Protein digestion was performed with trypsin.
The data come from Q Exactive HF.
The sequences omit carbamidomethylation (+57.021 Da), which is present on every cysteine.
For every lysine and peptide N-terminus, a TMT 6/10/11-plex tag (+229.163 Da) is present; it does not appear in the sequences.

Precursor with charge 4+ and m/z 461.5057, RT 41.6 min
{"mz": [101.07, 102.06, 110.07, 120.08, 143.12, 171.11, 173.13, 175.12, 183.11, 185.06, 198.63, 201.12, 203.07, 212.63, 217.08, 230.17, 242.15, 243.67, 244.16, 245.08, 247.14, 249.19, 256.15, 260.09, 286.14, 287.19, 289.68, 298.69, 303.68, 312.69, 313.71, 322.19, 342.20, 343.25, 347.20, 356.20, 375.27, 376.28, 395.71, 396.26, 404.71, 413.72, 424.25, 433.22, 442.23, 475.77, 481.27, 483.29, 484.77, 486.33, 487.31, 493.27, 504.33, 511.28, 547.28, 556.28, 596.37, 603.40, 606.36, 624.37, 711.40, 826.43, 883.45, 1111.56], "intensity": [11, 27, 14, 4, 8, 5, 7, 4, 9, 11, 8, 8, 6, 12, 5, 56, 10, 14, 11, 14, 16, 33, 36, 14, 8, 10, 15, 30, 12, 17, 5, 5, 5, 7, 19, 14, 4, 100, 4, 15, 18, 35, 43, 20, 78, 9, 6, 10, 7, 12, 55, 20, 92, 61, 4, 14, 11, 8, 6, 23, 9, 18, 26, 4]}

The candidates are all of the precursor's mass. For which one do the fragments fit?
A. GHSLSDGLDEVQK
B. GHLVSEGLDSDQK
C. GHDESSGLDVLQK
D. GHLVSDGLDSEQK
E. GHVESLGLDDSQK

Result: A, GHSLSDGLDEVQK.

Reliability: very strong
Identified fragments:
101.07: Q immonium
102.06: E immonium
110.07: H immonium
143.12: int GL-CO
171.11: int GL
173.13: int SL-CO
183.11: int SL-H2O
185.06: int SD-H2O
201.12: int SL
203.07: int SD
212.63: b2++
217.08: int DE-CO
230.17: intact tag
244.16: y2-NH3++
245.08: int DE
247.14: b3-H2O++
256.15: b3++
260.09: int SDG
286.14: int DGL
287.19: b1
303.68: b4-H2O++
312.69: b4++
347.20: b5-H2O++
356.20: b5++
376.28: y1
396.26: a2
404.71: b6-H2O++
413.72: b6++
424.25: b2
433.22: b7-H2O++
442.23: b7++
483.29: a3
486.33: y2-H2O
487.31: y2-NH3
493.27: b3-H2O
504.33: y2
511.28: b3
547.28: b9-H2O++
556.28: b9++
596.37: a4
603.40: y3
606.36: b4-H2O
624.37: b4
711.40: b5
826.43: b6
883.45: b7
1111.56: b9